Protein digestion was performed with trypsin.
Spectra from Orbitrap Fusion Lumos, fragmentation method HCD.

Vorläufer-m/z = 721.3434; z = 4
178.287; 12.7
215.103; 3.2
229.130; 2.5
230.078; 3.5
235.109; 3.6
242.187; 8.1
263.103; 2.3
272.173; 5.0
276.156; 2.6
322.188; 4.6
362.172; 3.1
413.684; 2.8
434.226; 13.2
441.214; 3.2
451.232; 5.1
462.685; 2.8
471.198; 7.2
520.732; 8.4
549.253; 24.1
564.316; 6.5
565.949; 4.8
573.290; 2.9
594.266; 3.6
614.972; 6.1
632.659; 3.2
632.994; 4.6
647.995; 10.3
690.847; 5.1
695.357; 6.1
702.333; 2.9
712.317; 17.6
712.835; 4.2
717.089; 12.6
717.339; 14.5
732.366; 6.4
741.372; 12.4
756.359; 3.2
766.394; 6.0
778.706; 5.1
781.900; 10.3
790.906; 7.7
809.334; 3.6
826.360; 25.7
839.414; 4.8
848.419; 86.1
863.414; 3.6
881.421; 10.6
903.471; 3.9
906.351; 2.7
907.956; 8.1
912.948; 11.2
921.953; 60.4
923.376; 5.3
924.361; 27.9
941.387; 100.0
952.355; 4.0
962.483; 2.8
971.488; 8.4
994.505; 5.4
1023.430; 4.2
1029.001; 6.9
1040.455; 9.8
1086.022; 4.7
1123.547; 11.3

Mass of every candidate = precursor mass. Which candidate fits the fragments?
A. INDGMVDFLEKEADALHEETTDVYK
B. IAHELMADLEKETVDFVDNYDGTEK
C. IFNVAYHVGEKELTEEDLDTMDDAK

Option B, IAHELMADLEKETVDFVDNYDGTEK. Match counts for b and y ions: 1 for A, 32 for B and 1 for C.

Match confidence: near certain
Annotated peaks:
internal VD 215.103
internal DN 230.078
internal DF-CO 235.109
internal DF 263.103
y2 276.156
b3 322.188
internal VDF 362.172
y7^2 413.684
y4 434.226
b8^2 441.214
b4 451.232
y8-NH3^2 462.685
y8^2 471.198
y9^2 520.732
y5 549.253
b5 564.316
b15^3 565.949
y10^2 594.266
b16^3 614.972
b17^3 647.995
b12^2 690.847
b6 695.357
y6 712.317
precursor-NH3^4 717.089
precursor-NH3^4+i 717.339
b13-H2O^2 732.366
b13^2 741.372
b7 766.394
b20^3 778.706
b14-H2O^2 781.900
b14^2 790.906
y7-NH3 809.334
y7 826.360
b15-H2O^2 839.414
b15^2 848.419
b8-H2O 863.414
b8 881.421
b16-H2O^2 912.948
b16^2 921.953
y8-H2O 923.376
y8-NH3 924.361
y8 941.387
b17-H2O^2 962.483
b17^2 971.488
b9 994.505
y9-NH3 1023.430
b18^2 1029.001
y9 1040.455
b19^2 1086.022
b10 1123.547